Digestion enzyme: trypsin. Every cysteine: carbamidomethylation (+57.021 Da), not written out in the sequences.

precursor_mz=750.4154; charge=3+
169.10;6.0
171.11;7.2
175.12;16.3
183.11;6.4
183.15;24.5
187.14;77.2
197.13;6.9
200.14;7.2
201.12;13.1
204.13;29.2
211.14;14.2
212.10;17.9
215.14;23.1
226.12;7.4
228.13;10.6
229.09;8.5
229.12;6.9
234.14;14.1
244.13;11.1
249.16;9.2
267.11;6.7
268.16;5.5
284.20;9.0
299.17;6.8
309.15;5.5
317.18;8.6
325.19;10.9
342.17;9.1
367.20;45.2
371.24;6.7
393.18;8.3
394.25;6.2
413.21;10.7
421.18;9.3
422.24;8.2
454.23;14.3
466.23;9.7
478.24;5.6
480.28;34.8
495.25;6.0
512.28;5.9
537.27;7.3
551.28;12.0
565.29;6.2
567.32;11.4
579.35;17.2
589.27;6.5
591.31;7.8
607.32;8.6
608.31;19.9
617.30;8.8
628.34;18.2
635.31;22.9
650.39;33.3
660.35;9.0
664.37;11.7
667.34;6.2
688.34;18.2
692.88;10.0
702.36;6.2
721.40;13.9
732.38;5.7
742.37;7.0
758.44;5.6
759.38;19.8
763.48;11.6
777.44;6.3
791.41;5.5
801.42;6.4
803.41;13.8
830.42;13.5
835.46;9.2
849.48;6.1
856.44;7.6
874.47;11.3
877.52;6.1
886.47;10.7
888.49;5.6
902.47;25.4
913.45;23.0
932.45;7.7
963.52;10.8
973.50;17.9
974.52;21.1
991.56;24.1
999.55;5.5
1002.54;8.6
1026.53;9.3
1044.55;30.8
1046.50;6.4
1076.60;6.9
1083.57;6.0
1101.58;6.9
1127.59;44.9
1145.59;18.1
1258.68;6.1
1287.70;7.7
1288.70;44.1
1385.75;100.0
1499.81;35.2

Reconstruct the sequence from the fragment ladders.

Precursor m/z 750.4154 at 3+ works out to 2248.224 Da neutral mass.

Beginning at water plus a proton (19.018), read the y ions from the C-terminus:
y2 204.13: +185.11 = a gap, perhaps G + K
y3 367.20: +163.07 = Y
y4 480.28: +113.08 = L/I
y5 579.35: +99.07 = V
y6 650.39: +71.04 = A
y7 763.48: +113.09 = L/I
y8 877.52: +114.04 = N
y9 991.56: +114.04 = N
From the final y ion to the full peptide (MH+): 1257.67 = an unread stretch

For the b series, read from the N-terminus and start from a proton (1.007):
b2 215.14: +214.13 = a gap, perhaps L/I + T
b 635.31: +420.17 = an unread stretch
b 732.38: +97.07 = P
b 803.41: +71.03 = A
b 902.47: +99.06 = V
b 973.50: +71.03 = A
b 1044.55: +71.05 = A
b 1145.59: +101.04 = T
b 1258.68: +113.09 = L/I

Sequence with mass gaps: <gap 214.13><gap 420.17>PAVAATLNNLAVLY<gap 185.11>. I and L are not distinguished.

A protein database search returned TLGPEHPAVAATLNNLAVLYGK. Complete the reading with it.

- TL: calculated 214.132, observed 214.13
- GPEH: calculated 420.176, observed 420.17
- GK: calculated 185.116, observed 185.11
Peptide mass: 2248.222 Da (calculated).

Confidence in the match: 0.99
Fragment annotation: {"y2": 204.13, "y3": 367.20, "y4": 480.28, "y5": 579.35, "y6": 650.39, "y7": 763.48, "y8": 877.52, "y9": 991.56, "b2": 215.14, "b6": 635.31, "b7": 732.38, "b8": 803.41, "b9": 902.47, "b10": 973.50, "b11": 1044.55, "b12": 1145.59, "b13": 1258.68, "y9-NH3": 974.52, "b2-H2O": 197.13, "b6-H2O": 617.30, "b6-H2O(2+)": 309.15, "b11-H2O": 1026.53, "b12-H2O": 1127.59, "a2": 187.14, "int. AAT-H2O": 226.12, "int. AAT": 244.13, "int. LGP": 268.16, "int. LAV": 284.20, "int. NLA": 299.17, "int. NNLA": 413.21, "int. GPEH": 421.18}